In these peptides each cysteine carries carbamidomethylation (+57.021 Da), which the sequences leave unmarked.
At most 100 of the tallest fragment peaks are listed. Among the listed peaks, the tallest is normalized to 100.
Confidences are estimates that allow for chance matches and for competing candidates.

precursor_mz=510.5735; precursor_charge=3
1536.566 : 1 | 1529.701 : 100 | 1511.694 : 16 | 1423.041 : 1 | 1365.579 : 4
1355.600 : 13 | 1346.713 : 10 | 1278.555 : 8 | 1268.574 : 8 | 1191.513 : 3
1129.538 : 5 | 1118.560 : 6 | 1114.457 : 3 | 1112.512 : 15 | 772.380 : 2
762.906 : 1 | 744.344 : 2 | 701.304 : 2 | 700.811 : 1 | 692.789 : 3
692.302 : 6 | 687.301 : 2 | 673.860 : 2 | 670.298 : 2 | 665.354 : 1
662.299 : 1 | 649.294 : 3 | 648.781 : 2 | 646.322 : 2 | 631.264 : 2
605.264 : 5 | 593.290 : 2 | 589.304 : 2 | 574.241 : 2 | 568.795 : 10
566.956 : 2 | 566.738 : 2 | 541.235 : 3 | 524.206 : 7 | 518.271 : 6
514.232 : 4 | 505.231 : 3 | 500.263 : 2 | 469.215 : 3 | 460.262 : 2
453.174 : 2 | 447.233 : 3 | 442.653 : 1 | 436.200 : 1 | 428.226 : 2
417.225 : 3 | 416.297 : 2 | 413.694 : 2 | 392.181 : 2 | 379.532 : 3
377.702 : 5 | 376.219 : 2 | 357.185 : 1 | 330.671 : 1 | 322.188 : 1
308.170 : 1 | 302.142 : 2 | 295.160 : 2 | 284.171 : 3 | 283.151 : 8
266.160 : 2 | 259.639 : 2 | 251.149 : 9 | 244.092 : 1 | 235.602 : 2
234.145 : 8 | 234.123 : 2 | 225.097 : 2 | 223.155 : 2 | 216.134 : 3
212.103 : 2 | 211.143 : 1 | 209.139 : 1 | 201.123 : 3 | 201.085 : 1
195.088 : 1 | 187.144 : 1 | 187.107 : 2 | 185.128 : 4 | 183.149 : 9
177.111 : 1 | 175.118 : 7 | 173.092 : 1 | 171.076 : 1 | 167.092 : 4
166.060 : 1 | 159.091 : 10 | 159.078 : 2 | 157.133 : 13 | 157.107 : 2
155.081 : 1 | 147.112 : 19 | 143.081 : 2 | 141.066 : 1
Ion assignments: {"147.11": "y1", "234.15": "y2", "593.29": "y7", "687.30": "y13²⁺", "283.15": "b4²⁺", "469.22": "b7²⁺", "605.26": "b11²⁺", "648.78": "b12²⁺", "692.30": "b13²⁺", "216.13": "y2-H2O", "1355.60": "y13-H2O", "1191.51": "b11-H2O", "1278.56": "b12-H2O", "1365.58": "b13-H2O", "1529.70": "p"}
Peptide candidates:
1. RHRDNEEGAGSSSK, strong
Elemental formula: C58H96N24O25
Calculated monoisotopic mass: 1528.6978 Da
Error: +0.5 ppm
Cleavages seen: 6 of 13
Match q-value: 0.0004
Species: Caenorhabditis elegans
Precursor neutral mass: 1528.699 Da
Order not fixed by the main ion series: H2-D4, N5-E7, G8-S11

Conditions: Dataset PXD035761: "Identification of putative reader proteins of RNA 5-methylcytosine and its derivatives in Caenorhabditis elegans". The sample was taken from Caenorhabditis elegans. The sample: material: whole worm lysate, RNA bait pulldown; time: gravid adult; medium: NGM plates with E. coli HB101. Proteins were digested with trypsin. Measured on Q Exactive. Multiply charged fragments may be listed at their singly charged m/z, since the data were charge-deconvoluted.